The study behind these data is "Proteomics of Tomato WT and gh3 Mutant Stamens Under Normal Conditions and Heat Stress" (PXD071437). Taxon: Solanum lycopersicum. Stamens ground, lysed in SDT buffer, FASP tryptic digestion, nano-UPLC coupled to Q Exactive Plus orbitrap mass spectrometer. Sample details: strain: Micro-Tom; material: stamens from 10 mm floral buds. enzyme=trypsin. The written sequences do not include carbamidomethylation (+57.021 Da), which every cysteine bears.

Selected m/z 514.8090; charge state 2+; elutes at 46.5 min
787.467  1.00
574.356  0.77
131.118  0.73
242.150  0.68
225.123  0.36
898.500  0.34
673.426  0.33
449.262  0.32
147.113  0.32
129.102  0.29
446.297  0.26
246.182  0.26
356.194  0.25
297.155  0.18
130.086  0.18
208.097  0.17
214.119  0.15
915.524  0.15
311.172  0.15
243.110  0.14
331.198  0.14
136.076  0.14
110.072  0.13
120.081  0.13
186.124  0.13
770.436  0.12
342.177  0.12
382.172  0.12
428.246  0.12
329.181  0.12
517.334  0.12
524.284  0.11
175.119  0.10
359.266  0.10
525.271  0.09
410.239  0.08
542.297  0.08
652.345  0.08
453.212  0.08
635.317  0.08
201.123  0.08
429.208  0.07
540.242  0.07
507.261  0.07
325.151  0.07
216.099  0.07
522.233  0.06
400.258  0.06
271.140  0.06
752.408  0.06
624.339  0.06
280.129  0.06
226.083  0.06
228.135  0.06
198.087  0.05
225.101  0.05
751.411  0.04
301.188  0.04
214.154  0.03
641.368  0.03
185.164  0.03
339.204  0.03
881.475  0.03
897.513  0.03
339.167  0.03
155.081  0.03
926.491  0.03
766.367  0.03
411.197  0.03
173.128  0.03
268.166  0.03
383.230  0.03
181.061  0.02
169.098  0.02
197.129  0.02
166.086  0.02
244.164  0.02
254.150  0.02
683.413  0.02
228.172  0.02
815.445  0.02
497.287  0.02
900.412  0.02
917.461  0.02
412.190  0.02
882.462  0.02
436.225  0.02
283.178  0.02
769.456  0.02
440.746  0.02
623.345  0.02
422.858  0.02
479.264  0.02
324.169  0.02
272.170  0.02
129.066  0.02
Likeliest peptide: IQNVGASLVK 0.99
Modifications: none
Calculated mass: 1027.6026 Da
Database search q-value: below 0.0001
Source protein: Chaperonin CPN60-2, mitochondrial (LOC101250927, A0A3Q7I956)
Residues: 97-106
Taxon: Solanum lycopersicum
Observed mass: 1027.603 Da
Order taken from the database: none
Ion assignments:
m/z 787.467: y8
m/z 574.356: y6
m/z 242.150: b2
m/z 225.123: b2-17
m/z 898.500: y9-17
m/z 673.426: y7
m/z 449.262: y9-18^2
m/z 147.113: y1
m/z 129.102: y1-18
m/z 446.297: y4
m/z 246.182: y2
m/z 356.194: b3
m/z 130.086: y1-17
m/z 214.119: internal-NV
m/z 915.524: y9
m/z 243.110: internal-QN
m/z 186.124: internal-NV-28
m/z 770.436: y8-17
m/z 342.177: internal-QNV
m/z 329.181: internal-GASL
m/z 517.334: y5
m/z 359.266: y3
m/z 652.345: b7-18
m/z 201.123: internal-SL
m/z 216.099: internal-GAS
m/z 271.140: internal-NVG
m/z 228.135: internal-VGA
m/z 198.087: internal-GAS-18
m/z 214.154: a2
m/z 897.513: y9-18
m/z 339.167: b3-17
m/z 173.128: internal-SL-28
m/z 228.172: y2-18
m/z 769.456: y8-18
m/z 129.066: internal-GA